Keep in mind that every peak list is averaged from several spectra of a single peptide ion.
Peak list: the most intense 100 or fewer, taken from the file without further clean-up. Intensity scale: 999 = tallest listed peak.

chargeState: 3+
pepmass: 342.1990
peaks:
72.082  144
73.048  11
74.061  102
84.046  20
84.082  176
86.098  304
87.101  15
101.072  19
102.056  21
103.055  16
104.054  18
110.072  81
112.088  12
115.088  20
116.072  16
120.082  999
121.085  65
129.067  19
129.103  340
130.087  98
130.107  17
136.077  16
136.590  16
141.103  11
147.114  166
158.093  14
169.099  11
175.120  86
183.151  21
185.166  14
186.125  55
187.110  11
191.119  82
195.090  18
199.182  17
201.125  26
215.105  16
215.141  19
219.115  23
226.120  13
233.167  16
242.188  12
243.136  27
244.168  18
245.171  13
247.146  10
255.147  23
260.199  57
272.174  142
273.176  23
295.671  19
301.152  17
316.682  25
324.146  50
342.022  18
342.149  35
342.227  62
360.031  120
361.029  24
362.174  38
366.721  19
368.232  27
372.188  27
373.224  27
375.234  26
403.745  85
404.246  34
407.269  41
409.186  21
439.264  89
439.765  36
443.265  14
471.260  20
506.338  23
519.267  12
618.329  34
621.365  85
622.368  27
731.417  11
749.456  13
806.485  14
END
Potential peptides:
* FAGKDVFLK, probability 0.99
PTMs: none
Formula: C50H77N11O12
Theoretical neutral mass: 1023.5753 Da
Cleavages seen: 8 of 8
Protein match: Phosphoglycerol transferase I (mdoB, P39401)
Taxon: Escherichia coli
Stretches of unproven order: none
Marked peaks: 72.082 immonium V; 74.061 y1++; 84.082 immonium K-NH3; 86.098 immonium L/I; 87.101 immonium L/I isotope; 101.072 int. AG-CO; 120.082 immonium F; 121.085 immonium F isotope; 129.067 int. AG; 129.103 y1-H2O; 130.087 y1-NH3; 130.107 y1-H2O isotope; 147.114 y1; 186.125 int. GK; 187.110 int. DV-CO; 191.119 a2; 215.105 int. DV; 219.115 b2; 242.188 y2-H2O; 247.146 int. VF; 260.199 y2; 301.152 b6-NH3++; 362.174 int. DVF; 366.721 y6-NH3++; 372.188 int. AGKD; 375.234 y6++; 403.745 y7++; 404.246 y7++ isotope; 407.269 y3; 439.264 y8++; 439.765 y8++ isotope; 506.338 y4; 618.329 b6; 621.365 y5; 622.368 y5 isotope; 749.456 y6; 806.485 y7

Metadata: Sample organism: Escherichia coli. The experiment used HCD for fragmentation.